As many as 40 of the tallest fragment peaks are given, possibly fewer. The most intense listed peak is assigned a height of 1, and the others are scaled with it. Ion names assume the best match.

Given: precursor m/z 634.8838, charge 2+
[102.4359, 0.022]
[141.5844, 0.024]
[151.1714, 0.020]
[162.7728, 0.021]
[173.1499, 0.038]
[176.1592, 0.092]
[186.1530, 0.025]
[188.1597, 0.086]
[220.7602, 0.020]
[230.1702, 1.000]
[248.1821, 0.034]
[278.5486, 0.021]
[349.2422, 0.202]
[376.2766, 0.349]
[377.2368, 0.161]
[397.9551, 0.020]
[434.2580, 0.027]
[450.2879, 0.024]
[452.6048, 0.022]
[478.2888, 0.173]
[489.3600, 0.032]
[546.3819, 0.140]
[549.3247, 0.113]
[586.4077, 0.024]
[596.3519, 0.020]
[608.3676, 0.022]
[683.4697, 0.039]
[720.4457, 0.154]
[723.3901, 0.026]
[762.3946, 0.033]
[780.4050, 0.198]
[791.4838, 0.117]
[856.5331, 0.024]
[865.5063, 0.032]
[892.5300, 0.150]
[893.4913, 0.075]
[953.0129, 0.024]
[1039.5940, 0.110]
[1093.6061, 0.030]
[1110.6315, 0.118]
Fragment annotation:
intact tag	230.1702
a1	349.2422
y1	376.2766
b1	377.2368
a2	450.2879
b2	478.2888
y2	489.3600
y3	546.3819
b3	549.3247
y5	720.4457
b5	723.3901
b6-H2O	762.3946
b6	780.4050
y6	791.4838
y7	892.5300
b7	893.4913
Peptide call: [+229.1629]-FTASSGIK[+229.1629] [0.99]
Modified residues: a TMT 6/10/11-plex tag on the N-terminus and a TMT 6/10/11-plex tag on K8; Elemental formula: C52[13C]8H99N11[15N]2O16; Precursor error: -0.9 ppm; From protein: Serine/threonine-protein kinase TBK1 (TBK1, Q9UHD2); Protein positions: 663-670; Protein's organism: Homo sapiens; Measured neutral mass: 1267.753 Da; Order not shown by the fragments: none

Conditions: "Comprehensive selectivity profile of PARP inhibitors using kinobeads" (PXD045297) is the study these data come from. The biological material was derived from Homo sapiens. Kinobeads competition pull-down with PARP inhibitors (olaparib, talazoparib, niraparib) in a lysate mix of human cell lines and placenta, in a 9-point dose-response with TMT quantification. The aim is to find kinase off-targets of each inhibitor. Experimental condition: material: lysate mix of HEK293, K-562, HepG2 cells and placenta; method: kinobeads pull-down, TMT labelled. The protein sample was treated with trypsin for digestion.